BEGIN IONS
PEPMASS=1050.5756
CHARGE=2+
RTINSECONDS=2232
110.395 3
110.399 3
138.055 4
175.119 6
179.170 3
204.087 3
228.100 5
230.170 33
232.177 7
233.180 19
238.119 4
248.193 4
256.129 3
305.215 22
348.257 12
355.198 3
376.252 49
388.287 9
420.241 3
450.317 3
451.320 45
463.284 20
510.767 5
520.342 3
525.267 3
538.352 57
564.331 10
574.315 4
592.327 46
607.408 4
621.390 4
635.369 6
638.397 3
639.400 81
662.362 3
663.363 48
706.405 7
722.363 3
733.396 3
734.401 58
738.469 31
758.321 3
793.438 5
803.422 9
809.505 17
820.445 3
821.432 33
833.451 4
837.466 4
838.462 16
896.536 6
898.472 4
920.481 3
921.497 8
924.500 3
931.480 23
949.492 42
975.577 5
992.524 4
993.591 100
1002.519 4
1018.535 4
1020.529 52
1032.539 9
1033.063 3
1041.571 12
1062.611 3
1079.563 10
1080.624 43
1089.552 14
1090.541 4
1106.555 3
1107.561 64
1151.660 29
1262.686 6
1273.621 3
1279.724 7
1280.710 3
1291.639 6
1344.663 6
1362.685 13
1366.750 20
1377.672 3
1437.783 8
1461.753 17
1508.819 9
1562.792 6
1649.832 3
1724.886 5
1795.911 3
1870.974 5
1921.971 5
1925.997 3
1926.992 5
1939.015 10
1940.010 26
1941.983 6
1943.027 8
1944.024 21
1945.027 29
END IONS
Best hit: [TMTpro]-ASEAASQASPSAVTSK[TMTpro]
Match confidence: high
Modified residues: a TMTpro tag on the N-terminus and a TMTpro tag on K16
Elemental formula: C76[13C]14H152N20[15N]4O32
Error: +0.5 ppm
Matched intensity: 77%
Backbone bonds with an ion: 15 of 15
Observed mass: 2099.137 Da
Fragment ions:
238.12  int. ASP-H2O
256.13  int. ASP
305.22  tag ion
348.26  a(1)
355.20  int. PSAV
376.25  b(1)
451.32  y(1)
463.28  b(2)
520.34  y(2)-H2O
538.35  y(2)
564.33  a(3)
574.32  b(3)-H2O
592.33  b(3)
621.39  y(3)-H2O
635.37  a(4)
639.40  y(3)
663.36  b(4)
706.41  a(5)
734.40  b(5)
738.47  y(4)
793.44  a(6)
803.42  b(6)-H2O
809.51  y(5)
821.43  b(6)
896.54  y(6)
921.50  a(7)
931.48  b(7)-H2O
949.49  b(7)
975.58  y(7)-H2O
993.59  y(7)
1002.52  b(8)-H2O
1020.53  b(8)
1041.57  precursor-H2O++
1062.61  y(8)-H2O
1079.56  a(9)
1080.62  y(8)
1089.55  b(9)-H2O
1090.54  b(9)-NH3
1107.56  b(9)
1151.66  y(9)
1262.69  y(10)-NH3
1279.72  y(10)
1291.64  b(11)
1344.66  b(12)-H2O
1362.69  b(12)
1366.75  y(11)
1437.78  y(12)
1461.75  b(13)
1508.82  y(13)
1562.79  b(14)
1649.83  b(15)
1724.89  y(15)

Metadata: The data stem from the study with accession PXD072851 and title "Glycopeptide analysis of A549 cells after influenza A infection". Sample conditions: organism: Homo sapiens; influenza A virus; strain: A549; material: cells; fraction: F14. Digestion: trypsin. Fragmented by HCD.